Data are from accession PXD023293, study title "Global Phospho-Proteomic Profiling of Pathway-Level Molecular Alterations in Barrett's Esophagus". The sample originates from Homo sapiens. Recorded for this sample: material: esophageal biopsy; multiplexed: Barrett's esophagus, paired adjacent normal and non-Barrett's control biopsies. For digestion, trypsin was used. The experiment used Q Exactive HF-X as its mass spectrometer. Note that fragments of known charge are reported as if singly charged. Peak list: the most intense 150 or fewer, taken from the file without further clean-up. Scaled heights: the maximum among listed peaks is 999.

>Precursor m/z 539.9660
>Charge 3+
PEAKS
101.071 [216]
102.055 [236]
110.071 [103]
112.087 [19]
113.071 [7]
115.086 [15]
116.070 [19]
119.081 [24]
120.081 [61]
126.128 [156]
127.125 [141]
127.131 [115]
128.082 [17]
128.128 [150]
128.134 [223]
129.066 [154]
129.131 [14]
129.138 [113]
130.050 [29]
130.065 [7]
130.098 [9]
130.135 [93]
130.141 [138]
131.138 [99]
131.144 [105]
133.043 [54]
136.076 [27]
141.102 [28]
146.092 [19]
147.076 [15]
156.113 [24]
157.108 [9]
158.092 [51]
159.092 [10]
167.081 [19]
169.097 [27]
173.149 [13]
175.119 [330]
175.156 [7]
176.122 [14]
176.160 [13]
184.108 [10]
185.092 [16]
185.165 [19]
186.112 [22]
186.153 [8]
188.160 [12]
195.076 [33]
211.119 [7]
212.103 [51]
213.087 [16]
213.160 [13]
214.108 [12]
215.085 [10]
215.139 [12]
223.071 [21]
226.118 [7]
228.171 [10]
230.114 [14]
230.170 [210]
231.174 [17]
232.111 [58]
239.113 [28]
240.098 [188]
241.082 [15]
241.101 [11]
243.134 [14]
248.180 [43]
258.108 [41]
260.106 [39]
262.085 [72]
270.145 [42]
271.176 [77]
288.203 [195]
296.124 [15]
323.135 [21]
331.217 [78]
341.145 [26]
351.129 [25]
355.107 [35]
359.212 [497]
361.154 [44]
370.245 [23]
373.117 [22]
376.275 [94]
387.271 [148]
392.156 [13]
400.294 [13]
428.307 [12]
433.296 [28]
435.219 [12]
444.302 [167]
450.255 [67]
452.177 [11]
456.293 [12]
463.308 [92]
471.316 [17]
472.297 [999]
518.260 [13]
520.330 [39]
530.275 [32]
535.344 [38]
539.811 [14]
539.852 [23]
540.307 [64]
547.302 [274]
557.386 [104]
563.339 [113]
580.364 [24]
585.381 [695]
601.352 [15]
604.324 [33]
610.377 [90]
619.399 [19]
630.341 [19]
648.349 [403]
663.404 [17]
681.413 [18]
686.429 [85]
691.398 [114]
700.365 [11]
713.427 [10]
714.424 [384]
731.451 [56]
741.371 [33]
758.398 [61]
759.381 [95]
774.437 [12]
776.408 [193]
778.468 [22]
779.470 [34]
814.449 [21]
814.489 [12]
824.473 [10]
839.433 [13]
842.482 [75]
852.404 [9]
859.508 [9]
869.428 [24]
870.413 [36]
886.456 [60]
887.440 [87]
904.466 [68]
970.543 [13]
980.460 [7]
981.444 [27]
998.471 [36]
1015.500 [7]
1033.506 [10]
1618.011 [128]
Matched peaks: 101.07 is Q immonium, 102.06 is E immonium, 112.09 is R-NH3 immonium, 126.13 is reporter, 127.13 is reporter, 127.13 is reporter, 128.13 is reporter, 128.13 is reporter, 129.13 is reporter, 129.14 is reporter, 130.14 is reporter, 130.14 is reporter, 131.14 is reporter, 131.14 is reporter, 133.04 is C(cam) immonium, 157.11 is y1-H2O+, 158.09 is y1-NH3+, 175.12 is y1+, 176.12 is y1+ isotope, 185.17 is internal VL-CO, 212.10 is internal QT-H2O, 213.16 is internal VL, 215.14 is internal LE-CO, 230.11 is internal QT, 230.17 is tag ion, 231.17 is tag ion isotope, 232.11 is internal C[Carbamidomethyl]V-CO, 240.10 is internal EQ-H2O, 241.10 is internal EQ-H2O isotope, 243.13 is internal LE, 258.11 is internal EQ, 260.11 is internal C[Carbamidomethyl]V, 262.09 is internal TC[Carbamidomethyl], 271.18 is y2-NH3+, 288.20 is y2+, 331.22 is a1+, 359.21 is b1+, 361.15 is internal TC[Carbamidomethyl]V, 370.25 is y3-NH3+, 387.27 is y3+, 444.30 is a2+, 472.30 is b2+, 530.28 is y4-NH3+, 547.30 is y4+, 557.39 is a3+, 585.38 is b3+, 630.34 is y10++, 648.35 is y5+, 686.43 is a4+, 714.42 is b4+, 758.40 is y6-H2O+, 759.38 is y6-NH3+, 776.41 is y6+, 814.49 is a5+, 824.47 is b5-H2O+, 842.48 is b5+, 886.46 is y7-H2O+, 887.44 is y7-NH3+, 904.47 is y7+, 970.54 is b6+, 1015.50 is y8-H2O+, 1033.51 is y8+
Peptide call: [TMT6plex]-ELLEQQTC[Carbamidomethyl]VLR
Chance of being right: 0.99
Protein: Envoplakin (EVPL, Q92817)
Residues: 681-691
Protein's organism: Homo sapiens
Order taken from the database: none